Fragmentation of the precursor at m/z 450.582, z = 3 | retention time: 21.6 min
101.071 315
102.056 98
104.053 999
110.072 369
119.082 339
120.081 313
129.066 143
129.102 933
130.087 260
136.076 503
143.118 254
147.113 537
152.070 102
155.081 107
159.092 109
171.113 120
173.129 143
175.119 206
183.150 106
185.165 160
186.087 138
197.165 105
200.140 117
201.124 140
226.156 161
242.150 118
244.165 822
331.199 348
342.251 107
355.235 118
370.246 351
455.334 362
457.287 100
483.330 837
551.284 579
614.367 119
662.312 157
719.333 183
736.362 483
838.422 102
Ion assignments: 147.11 [y1 +K], 244.17 [y2 +P], 331.20 [y3 +S], 551.28 [y5 +GY], 736.36 [y7 +GQ], 200.14 [b2 +KA], 370.25 [b4 +GL], 483.33 [b5 +L], 614.37 [b6 +M], 129.10 [y1-H2O], 130.09 [y1-NH3], 226.16 [y2-H2O], 662.31 [y6-NH3], 719.33 [y7-NH3], 120.08 [b3-H2O++], 342.25 [a4], 455.33 [a5], 129.07 [int. AG], 143.12 [int. GL-CO], 171.11 [int. GL], 186.09 [int. GQ], 242.15 [int. AGL], 355.24 [int. AGLL], 101.07 [imm Q], 104.05 [imm M], 136.08 [imm Y]
Peptide call: KAGLLMGQGYSPK
ID confidence: 0.99
Could also be: n/a
PTMs: none | Molecular formula: C60H100N16O17S | Theoretical neutral mass: 1348.7173 Da | Protein: Glycerol-3-phosphate dehydrogenase [NAD(P)+] (gpsA, B0MEA8) | Location: 256-268

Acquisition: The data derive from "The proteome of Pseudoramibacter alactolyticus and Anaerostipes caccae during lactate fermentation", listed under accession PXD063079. Organisms in this study: Anaerostipes caccae and Pseudoramibacter alactolyticus. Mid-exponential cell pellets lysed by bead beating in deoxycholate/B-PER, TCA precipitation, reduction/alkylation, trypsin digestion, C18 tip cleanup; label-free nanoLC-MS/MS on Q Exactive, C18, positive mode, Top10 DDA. Sample details: material: cells; time: mid-exponential phase. Protein digestion was performed with trypsin. Acquisition: HCD on Q Exactive.